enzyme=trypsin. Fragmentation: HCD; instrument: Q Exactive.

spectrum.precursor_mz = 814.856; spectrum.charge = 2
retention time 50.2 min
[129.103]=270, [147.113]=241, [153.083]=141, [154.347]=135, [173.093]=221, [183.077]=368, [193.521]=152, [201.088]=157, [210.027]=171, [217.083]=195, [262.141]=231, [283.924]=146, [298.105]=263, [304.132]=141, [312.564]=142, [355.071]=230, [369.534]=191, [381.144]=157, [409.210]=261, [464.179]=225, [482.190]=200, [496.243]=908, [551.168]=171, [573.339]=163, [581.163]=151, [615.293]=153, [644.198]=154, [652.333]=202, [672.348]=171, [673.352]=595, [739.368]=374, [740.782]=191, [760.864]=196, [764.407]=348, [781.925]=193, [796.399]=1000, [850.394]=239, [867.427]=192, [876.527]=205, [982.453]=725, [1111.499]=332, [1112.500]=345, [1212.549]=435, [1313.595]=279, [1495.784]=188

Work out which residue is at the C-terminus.
K = lysine.

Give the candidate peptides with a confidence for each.
EADTTEDQSGVSFDK
Posterior probability: 99%
Other possibilities: none close

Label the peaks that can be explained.
129.103 (y1-H2O+) | 147.113 (y1+) | 173.093 (a2+) | 183.077 (b2-H2O+) | 201.088 (b2+) | 217.083 (int DT) | 262.141 (y2+) | 298.105 (b3-H2O+) | 409.210 (y3+) | 496.243 (y4+) | 652.333 (y6+) | 739.368 (y7+) | 850.394 (y8-NH3+) | 867.427 (y8+) | 982.453 (y9+) | 1111.499 (y10+) | 1112.500 (y10+ isotope) | 1212.549 (y11+) | 1313.595 (y12+)

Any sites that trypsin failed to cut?
None present.

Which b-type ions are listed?
b2.

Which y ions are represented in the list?
y1, y2, y3, y4, y6, y7, y8, y9, y10, y11 and y12.